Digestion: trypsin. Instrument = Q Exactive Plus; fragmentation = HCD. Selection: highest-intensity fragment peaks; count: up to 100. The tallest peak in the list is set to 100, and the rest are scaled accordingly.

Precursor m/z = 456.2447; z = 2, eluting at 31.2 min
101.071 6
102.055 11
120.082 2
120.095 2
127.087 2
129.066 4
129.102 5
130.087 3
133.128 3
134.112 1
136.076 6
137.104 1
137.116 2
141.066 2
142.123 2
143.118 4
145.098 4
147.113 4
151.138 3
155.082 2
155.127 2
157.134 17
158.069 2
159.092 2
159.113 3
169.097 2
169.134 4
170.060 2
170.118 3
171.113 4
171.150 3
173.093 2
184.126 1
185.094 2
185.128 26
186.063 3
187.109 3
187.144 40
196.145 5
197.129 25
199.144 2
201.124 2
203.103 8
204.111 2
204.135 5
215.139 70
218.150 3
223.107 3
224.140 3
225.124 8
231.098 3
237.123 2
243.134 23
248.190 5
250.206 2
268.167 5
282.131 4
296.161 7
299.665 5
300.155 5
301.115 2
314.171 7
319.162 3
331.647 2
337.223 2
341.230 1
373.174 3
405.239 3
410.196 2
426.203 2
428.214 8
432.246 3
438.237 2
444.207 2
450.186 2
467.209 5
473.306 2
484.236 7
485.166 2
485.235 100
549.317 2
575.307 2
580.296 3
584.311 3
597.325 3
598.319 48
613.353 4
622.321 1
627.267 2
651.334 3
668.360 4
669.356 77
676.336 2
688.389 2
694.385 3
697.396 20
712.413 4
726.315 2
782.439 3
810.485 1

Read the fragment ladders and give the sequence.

In neutral form, the 2+ precursor at m/z 456.2447 has a mass of 910.475 Da.

Start at 19.018 (water plus a proton) and follow the y series from the C-terminus:
y1 185.128: +166.110 = R(+10.01)
y2 300.155: +115.027 = D
y3 428.214: +128.059 = Q
y4 485.235: +57.021 = G
y5 598.319: +113.084 = L/I
y6 669.356: +71.037 = A
y7 782.439: +113.083 = L/I
Beyond the last y ion, up to the whole peptide (MH+): 129.04 = E

b ladder from the N-terminus, baseline proton = 1.007:
b2 243.134: +242.127 = a gap that fits E + L/I, or K + N (order open)
b3 314.171: +71.037 = A

Record: peptide ELALGQDR[+10.0083], matched; mass 910.475 Da, calculated. The masses do not tell L from I, so that choice is not read from the ladders.

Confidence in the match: very strong
Annotation: y1 +R[+10.0083] (185.128), y2 +D (300.155), y3 +Q (428.214), y4 +G (485.235), y5 +L (598.319), y5^2 (299.665), y6 +A (669.356), y7 +L (782.439), b2 +EL (243.134), b3 +A (314.171), b2-H2O (225.124), b3-H2O (296.161), a1 (102.055), a2 (215.139), int LG-CO (143.118), int LG (171.113), int GQD (301.115), Imm-Q (101.071)